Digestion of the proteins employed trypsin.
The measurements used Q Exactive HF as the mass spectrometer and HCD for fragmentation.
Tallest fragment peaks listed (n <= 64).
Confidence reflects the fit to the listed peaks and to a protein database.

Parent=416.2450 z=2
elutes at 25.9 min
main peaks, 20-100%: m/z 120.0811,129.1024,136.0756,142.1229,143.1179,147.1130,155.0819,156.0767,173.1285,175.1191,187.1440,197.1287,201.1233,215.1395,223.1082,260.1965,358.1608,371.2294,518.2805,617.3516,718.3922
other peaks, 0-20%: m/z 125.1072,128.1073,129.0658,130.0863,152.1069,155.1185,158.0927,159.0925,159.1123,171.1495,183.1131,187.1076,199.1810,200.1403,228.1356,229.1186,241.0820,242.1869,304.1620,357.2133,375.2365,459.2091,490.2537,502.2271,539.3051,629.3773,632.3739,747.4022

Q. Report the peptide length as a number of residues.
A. A total of 7 residues.

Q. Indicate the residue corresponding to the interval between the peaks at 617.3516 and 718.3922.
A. That is a gap of 101.0406, so it matches threonine (T) (residue mass 101.0477).

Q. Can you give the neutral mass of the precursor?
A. From (m/z − 1.00728) × 2 we get 830.475 Da.

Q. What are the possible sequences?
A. LTVEELK - 0.98

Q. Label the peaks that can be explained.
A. 129.10 y1-H2O; 187.14 a2; 617.35 y5; 260.20 y2; 718.39 y6; 147.11 y1; 215.14 b2; 358.16 VEE internal; 518.28 y4; 197.13 b2-H2O; 371.23 y3-H2O; 130.09 y1-NH3; 459.21 TVEE internal; 242.19 y2-H2O

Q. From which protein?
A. Lysine-specific demethylase 5A (Kdm5a, Q3UXZ9), residues 821 to 827 (shared; other genes: 2).

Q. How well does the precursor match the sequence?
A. We calculate m/z 416.2447, so the error is +0.6 ppm.

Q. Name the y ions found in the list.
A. y1, y2, y4, y5 and y6.